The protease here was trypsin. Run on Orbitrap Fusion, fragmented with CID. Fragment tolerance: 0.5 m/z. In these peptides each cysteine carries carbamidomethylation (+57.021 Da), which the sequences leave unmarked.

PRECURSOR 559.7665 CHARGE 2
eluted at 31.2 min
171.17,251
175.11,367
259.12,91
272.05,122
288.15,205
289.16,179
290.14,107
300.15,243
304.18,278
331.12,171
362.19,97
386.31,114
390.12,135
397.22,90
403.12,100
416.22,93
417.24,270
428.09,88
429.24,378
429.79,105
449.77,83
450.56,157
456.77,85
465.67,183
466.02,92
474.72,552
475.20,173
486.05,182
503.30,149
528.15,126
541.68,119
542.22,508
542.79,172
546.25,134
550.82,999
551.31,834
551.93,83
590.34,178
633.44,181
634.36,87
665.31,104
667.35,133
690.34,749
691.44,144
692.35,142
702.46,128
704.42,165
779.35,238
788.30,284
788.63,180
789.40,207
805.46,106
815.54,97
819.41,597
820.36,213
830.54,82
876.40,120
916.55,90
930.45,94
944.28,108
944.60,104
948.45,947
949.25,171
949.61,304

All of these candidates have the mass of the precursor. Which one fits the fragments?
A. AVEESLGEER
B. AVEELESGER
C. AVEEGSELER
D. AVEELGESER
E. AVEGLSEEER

The answer is C.

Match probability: 99%
Interpreted peaks: 171.17 b2+, 175.11 y1+, 300.15 b3+, 304.18 y2+, 417.24 y3+, 429.24 b4+, 474.72 y8++, 546.25 y4+, 550.82 parent-H2O++, 633.44 y5+, 634.36 y5+ iso1, 690.34 y6+, 691.44 y6+ iso1, 702.46 b7+, 815.54 b8+, 819.41 y7+, 820.36 y7+ iso1, 930.45 y8-H2O+, 948.45 y8+